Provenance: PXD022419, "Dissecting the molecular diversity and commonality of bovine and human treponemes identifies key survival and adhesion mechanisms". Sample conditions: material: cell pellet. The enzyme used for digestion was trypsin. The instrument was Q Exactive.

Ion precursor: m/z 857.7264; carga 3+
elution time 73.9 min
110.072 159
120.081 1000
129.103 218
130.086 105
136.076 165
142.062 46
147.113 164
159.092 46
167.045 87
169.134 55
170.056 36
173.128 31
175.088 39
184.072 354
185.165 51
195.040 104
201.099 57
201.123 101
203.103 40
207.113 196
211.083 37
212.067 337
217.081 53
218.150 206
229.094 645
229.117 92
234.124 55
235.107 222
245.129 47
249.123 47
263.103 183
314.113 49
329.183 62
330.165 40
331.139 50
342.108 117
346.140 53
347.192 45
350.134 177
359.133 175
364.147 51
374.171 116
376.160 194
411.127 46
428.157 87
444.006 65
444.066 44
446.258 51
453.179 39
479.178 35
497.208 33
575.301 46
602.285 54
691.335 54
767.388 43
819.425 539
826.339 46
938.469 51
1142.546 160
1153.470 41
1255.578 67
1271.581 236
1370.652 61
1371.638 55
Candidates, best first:
  NNFSFDFTDLVEGEHPFEVEAK | secure, 99%
Modifications: none
Calculated mass: 2570.1601 Da
Matched intensity: 74%
Bonds covered: 11 of 21
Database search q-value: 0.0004
Order not fixed by the main ion series: S4-L10, G13-H15, P16-F17
Assigned peaks:
110.072 159 "H immonium"
120.081 1000 "F immonium"
129.103 218 "y1-18"
130.086 105 "y1-17"
136.076 165 "?"
142.062 46 "?"
147.113 164 "y1"
159.092 46 "?"
167.045 87 "?"
169.134 55 "?"
170.056 36 "?"
173.128 31 "?"
175.088 39 "?"
184.072 354 "?"
185.165 51 "?"
195.040 104 "?"
201.099 57 "a2"
201.123 101 "y2-17"
203.103 40 "?"
207.113 196 "internal FS-28"
211.083 37 "b2-18"
212.067 337 "b2-17"
217.081 53 "internal TD"
218.150 206 "y2"
229.094 645 "b2"
229.117 92 "internal DL"
234.124 55 "?"
235.107 222 "internal FS"
245.129 47 "internal PF"
249.123 47 "internal FT"
263.103 183 "internal FD"
314.113 49 "?"
329.183 62 "y3-18"
330.165 40 "y3-17"
331.139 50 "?"
342.108 117 "?"
346.140 53 "?"
347.192 45 "y3"
350.134 177 "internal SFD"
359.133 175 "b3-17"
364.147 51 "?"
374.171 116 "internal PFE"
376.160 194 "b3"
411.127 46 "?"
428.157 87 "?"
444.006 65 "?"
444.066 44 "?"
446.258 51 "y4"
453.179 39 "?"
479.178 35 "internal DFTD"
497.208 33 "?"
575.301 46 "y5"
602.285 54 "internal PFEVE"
691.335 54 "?"
767.388 43 "?"
819.425 539 "y7"
826.339 46 "?"
938.469 51 "y8-18"
1142.546 160 "y10"
1153.470 41 "?"
1255.578 67 "?"
1271.581 236 "y11"
1370.652 61 "y12"
1371.638 55 "?"